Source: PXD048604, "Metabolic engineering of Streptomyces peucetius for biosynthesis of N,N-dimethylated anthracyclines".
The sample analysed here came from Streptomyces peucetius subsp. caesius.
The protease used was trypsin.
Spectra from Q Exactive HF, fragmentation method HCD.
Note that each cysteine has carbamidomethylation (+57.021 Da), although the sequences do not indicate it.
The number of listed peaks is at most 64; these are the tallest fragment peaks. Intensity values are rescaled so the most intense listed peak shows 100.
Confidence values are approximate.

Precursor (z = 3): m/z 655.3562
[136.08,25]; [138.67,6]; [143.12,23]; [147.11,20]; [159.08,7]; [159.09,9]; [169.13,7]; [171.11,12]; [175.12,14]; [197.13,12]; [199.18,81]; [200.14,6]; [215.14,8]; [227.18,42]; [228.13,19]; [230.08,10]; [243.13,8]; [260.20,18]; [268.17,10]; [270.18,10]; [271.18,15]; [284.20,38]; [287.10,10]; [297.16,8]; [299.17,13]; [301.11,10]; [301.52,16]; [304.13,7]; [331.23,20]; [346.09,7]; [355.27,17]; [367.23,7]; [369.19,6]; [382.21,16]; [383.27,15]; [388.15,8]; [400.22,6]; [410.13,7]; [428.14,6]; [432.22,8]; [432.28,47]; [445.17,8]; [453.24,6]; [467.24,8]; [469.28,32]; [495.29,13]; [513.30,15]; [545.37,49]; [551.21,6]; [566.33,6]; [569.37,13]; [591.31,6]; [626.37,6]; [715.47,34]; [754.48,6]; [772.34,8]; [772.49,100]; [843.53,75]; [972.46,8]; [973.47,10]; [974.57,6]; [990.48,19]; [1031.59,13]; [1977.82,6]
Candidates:
* IIGVYSANDGMAGGIITALK: 0.99
Elemental formula: C87H146N22O27S
Monoisotopic mass: 1963.0448 Da
Error: +1.0 ppm
Bond coverage: 13 of 19
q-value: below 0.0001
Protein match: Substrate-binding domain-containing protein (OGH68_29060, A0ABY6IDM4)
Taxon: Streptomyces peucetius
Order not fixed by the main ion series: Y5-D9, G14-I15
Peak identities: 147.11 -> y(1), 260.20 -> y(2), 331.23 -> y(3), 432.28 -> y(4), 545.37 -> y(5), 715.47 -> y(7), 772.49 -> y(8), 843.53 -> y(9), 974.57 -> y(10), 1031.59 -> y(11), 227.18 -> b(2), 284.20 -> b(3), 383.27 -> b(4), 990.48 -> b(10), 754.48 -> y(8)-H2O, 199.18 -> a(2), 355.27 -> a(4), 143.12 -> int(IG-CO), 159.08 -> int(SA), 171.11 -> int(IG), 197.13 -> int(IT-H2O), 215.14 -> int(IT), 228.13 -> int(GGI), 230.08 -> int(ND), 270.18 -> int(IGV), 287.10 -> int(NDG), 299.17 -> int(AGGI), 301.11 -> int(AND), 388.15 -> int(SAND), 136.08 -> immonium Y